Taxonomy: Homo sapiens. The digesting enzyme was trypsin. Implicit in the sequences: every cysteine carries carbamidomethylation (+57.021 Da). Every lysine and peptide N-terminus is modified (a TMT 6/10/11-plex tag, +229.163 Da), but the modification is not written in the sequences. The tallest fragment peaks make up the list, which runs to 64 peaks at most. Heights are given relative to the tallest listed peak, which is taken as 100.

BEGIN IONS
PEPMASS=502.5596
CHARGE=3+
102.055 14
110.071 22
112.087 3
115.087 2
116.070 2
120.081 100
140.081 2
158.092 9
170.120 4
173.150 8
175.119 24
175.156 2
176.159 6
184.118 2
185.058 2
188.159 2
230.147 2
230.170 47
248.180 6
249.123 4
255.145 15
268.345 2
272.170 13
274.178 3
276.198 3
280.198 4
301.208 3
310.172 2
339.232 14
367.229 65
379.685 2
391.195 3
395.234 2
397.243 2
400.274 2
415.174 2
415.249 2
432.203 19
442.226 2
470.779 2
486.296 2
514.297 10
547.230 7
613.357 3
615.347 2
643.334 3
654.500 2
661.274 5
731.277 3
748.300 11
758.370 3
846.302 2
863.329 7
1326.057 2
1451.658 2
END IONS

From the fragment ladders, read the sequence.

A precursor at m/z 502.5596 with charge 3+ means a neutral mass of 1504.657 Da.

y ions in order from the C-terminus, measured from water plus a proton (19.018):
y1 175.119: +156.101 = R
y2 272.170: +97.051 = P
y3 432.203: +160.033 = C(+57.02)
y4 547.230: +115.027 = D
y5 661.274: +114.044 = N
y6 748.300: +87.026 = S
y7 863.329: +115.029 = D
Mass difference, last y ion to MH+: 642.34 = a gap, not read here

b series read N-terminus first; origin at a proton (1.007):
b1 367.229: +366.222 = H with the terminal +229.16
b2 514.297: +147.068 = F
b3 643.334: +129.037 = E
b4 758.370: +115.036 = D

The peptide HFEDSNDCPR is the match, with a theoretical mass of 1504.657 Da.

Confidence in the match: 0.99
Annotation: 102.055 immonium E, 110.071 immonium H, 112.087 immonium R-NH3, 120.081 immonium F, 158.092 y1-NH3+, 175.119 y1+, 184.118 b1++, 230.170 cleaved tag, 255.145 y2-NH3+, 272.170 y2+, 339.232 a1+, 367.229 b1+, 379.685 b4++, 415.174 y3-NH3+, 432.203 y3+, 486.296 a2+, 514.297 b2+, 547.230 y4+, 615.347 a3+, 643.334 b3+, 661.274 y5+, 731.277 y6-NH3+, 748.300 y6+, 758.370 b4+, 846.302 y7-NH3+, 863.329 y7+